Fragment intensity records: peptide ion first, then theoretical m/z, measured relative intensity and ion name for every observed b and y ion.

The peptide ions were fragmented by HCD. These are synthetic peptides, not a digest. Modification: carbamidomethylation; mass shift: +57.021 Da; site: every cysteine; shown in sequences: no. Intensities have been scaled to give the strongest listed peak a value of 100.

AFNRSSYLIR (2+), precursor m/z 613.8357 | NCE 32
	175.119/100.0 y1
	219.113/12.1 b2
	288.203/7.1 y2
	333.156/2.4 b3
	401.287/6.3 y3
	413.696/1.7 b7(2+)
	447.761/3.8 y7(2+)
	470.238/3.2 b8(2+)
	489.257/9.5 b4
	504.783/5.4 y8(2+)
	564.350/6.2 y4
	576.289/3.0 b5
	578.317/2.5 y9(2+)
	651.382/13.5 y5
	663.321/4.2 b6
	738.414/40.1 y6
	826.384/19.3 b7
	939.468/44.7 b8
	1052.552/30.3 b9

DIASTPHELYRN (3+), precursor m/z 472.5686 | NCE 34
	133.061/11.9 y1
	229.118/25.6 b2
	289.162/4.5 y2
	300.155/2.2 b3
	387.187/0.4 b4
	416.209/60.3 y6(2+)
	452.225/8.9 y3
	464.735/100.0 y7(2+)
	515.259/9.1 y8(2+)
	558.775/7.5 y9(2+)
	564.272/0.9 b10(2+)
	565.309/15.7 y4
	585.288/5.1 b6
	594.294/31.3 y10(2+)
	642.323/0.4 b11(2+)
	694.352/25.8 y5
	831.411/12.3 y6
	928.464/20.4 y7
	1029.511/1.2 y8
	1116.543/0.3 y9

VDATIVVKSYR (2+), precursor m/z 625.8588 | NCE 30
	175.119/12.1 y1
	215.103/24.7 b2
	286.140/16.5 b3
	326.692/1.5 y5(2+)
	338.182/4.5 y2
	376.227/6.1 y6(2+)
	387.187/23.6 b4
	425.214/20.5 y3
	432.769/16.2 y7(2+)
	483.293/19.6 y8(2+)
	500.271/16.7 b5
	518.811/50.8 y9(2+)
	553.309/30.9 y4
	576.325/33.4 y10(2+)
	599.340/5.3 b6
	652.378/57.8 y5
	751.446/100.0 y6
	864.530/40.6 y7
	965.578/22.5 y8
	1036.615/15.5 y9
	1151.642/11.7 y10

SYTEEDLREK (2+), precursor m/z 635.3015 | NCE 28
	147.113/9.0 y1
	251.103/47.1 b2
	276.155/4.1 y2
	352.150/15.6 b3
	432.257/7.9 y3
	459.730/6.5 y7(2+)
	481.193/2.9 b4
	510.254/100.0 y8(2+)
	545.341/28.5 y4
	562.249/3.4 b9(2+)
	591.786/15.3 y9(2+)
	660.367/23.7 y5
	725.262/5.0 b6
	789.410/40.1 y6
	918.453/39.7 y7
	994.448/5.7 b8
	1019.500/81.4 y8
	1123.490/8.7 b9

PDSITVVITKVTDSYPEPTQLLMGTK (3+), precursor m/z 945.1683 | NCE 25
	147.113/2.9 y1
	213.087/14.6 b2
	248.160/1.4 y2
	300.119/20.3 b3
	305.182/8.5 y3
	413.203/18.5 b4
	436.222/7.7 y4
	494.778/21.2 y9(2+)
	514.251/11.5 b5
	549.307/6.4 y5
	607.826/71.5 y11(2+)
	613.319/26.6 b6
	627.869/2.9 b12(2+)
	662.391/4.2 y6
	685.382/6.0 b13(2+)
	689.358/9.3 y12(2+)
	712.388/26.5 b7
	728.898/7.2 b14(2+)
	790.449/3.6 y7
	810.430/11.3 b15(2+)
	825.472/11.4 b8
	890.445/5.4 y16(2+)
	891.497/5.9 y8
	923.478/5.6 b17(2+)
	926.519/7.2 b9
	954.493/4.5 y17(2+)
	988.550/48.6 y9
	1005.017/4.5 y18(2+)
	1054.614/2.1 b10
	1061.559/7.9 y19(2+)
	1111.093/10.5 y20(2+)
	1117.592/8.2 y10
	1153.683/3.6 b11
	1160.627/5.7 y21(2+)
	1211.151/10.6 y22(2+)
	1214.645/100.0 y11
	1311.209/2.8 y24(2+)
	1369.757/7.8 b13
	1377.708/4.6 y12
	1456.789/4.0 b14
	1464.740/4.0 y13
	1579.767/3.1 y14
	1619.853/11.5 b15
	1680.815/2.3 y15

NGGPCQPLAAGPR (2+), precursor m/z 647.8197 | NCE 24
	172.072/8.5 b2
	175.119/0.6 y1
	229.093/7.7 b3
	272.172/3.2 y2
	326.146/4.7 b4
	329.193/15.5 y3
	400.230/14.7 y4
	471.267/12.1 y5
	485.250/1.3 y9(2+)
	486.177/5.0 b5
	533.777/63.9 y10(2+)
	562.287/39.8 y11(2+)
	584.352/2.8 y6
	590.798/15.6 y12(2+)
	614.235/12.4 b6
	681.404/100.0 y7
	809.463/16.1 y8
	824.372/2.3 b8
	895.409/3.1 b9
	966.446/3.5 b10
	969.493/6.0 y9
	1023.468/0.4 b11
	1066.546/14.8 y10
	1123.568/1.9 y11

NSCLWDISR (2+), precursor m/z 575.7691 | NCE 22
	175.119/9.3 y1
	202.082/24.4 b2
	262.151/18.3 y2
	362.113/30.4 b3
	375.235/12.8 y3
	475.232/25.1 y7(2+)
	490.262/42.3 y4
	518.748/20.6 y8(2+)
	661.276/4.8 b5
	676.341/100.0 y5
	789.425/54.4 y6
	949.456/48.2 y7

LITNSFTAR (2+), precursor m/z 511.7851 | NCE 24
	175.119/1.4 y1
	227.175/26.3 b2
	246.156/1.0 y2
	328.223/3.9 b3
	347.204/4.0 y3
	348.177/0.2 y6(2+)
	398.701/6.5 y7(2+)
	442.266/0.4 b4
	455.243/2.7 y8(2+)
	494.272/10.3 y4
	529.298/1.3 b5
	581.304/12.1 y5
	695.347/15.5 y6
	796.395/100.0 y7
	909.479/4.3 y8

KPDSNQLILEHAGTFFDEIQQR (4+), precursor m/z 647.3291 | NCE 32
	175.119/21.4 y1
	216.122/3.4 y3(2+)
	226.155/5.9 b2
	271.632/3.5 b5(2+)
	272.664/7.8 y4(2+)
	303.178/26.1 y2
	335.661/6.9 b6(2+)
	341.182/5.1 b3
	392.203/1.7 b7(2+)
	428.214/2.3 b4
	431.236/100.0 y3
	542.257/5.6 b5
	544.320/58.6 y4
	569.809/2.4 b10(2+)
	638.338/14.1 b11(2+)
	670.315/26.2 b6
	673.363/36.7 y5
	673.857/10.8 b12(2+)
	702.367/12.8 b13(2+)
	724.849/5.2 y12(2+)
	752.891/31.4 b14(2+)
	783.400/18.2 b7
	788.390/54.0 y6
	826.426/29.8 b15(2+)
	845.913/5.2 y14(2+)
	896.484/11.2 b8
	899.960/7.5 b16(2+)
	902.455/8.6 y15(2+)
	935.458/7.9 y7
	957.473/32.8 b17(2+)
	958.997/6.8 y16(2+)
	1009.568/5.0 b9
	1021.995/20.3 b18(2+)
	1138.610/6.1 b10

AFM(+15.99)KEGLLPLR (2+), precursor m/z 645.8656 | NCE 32
	175.119/25.6 y1
	219.113/27.6 b2
	288.203/2.2 y2
	366.148/15.2 b3
	385.256/51.5 y3
	453.741/0.7 b8(2+)
	463.295/16.2 y8(2+)
	494.243/3.8 b4
	498.340/26.3 y4
	536.813/34.6 y9(2+)
	610.347/14.3 y10(2+)
	611.424/11.6 y5
	623.286/9.1 b5
	668.445/95.9 y6
	680.307/1.9 b6
	793.391/3.5 b7
	797.488/100.0 y7
	906.475/5.2 b8
	925.583/57.0 y8
	1072.618/7.3 y9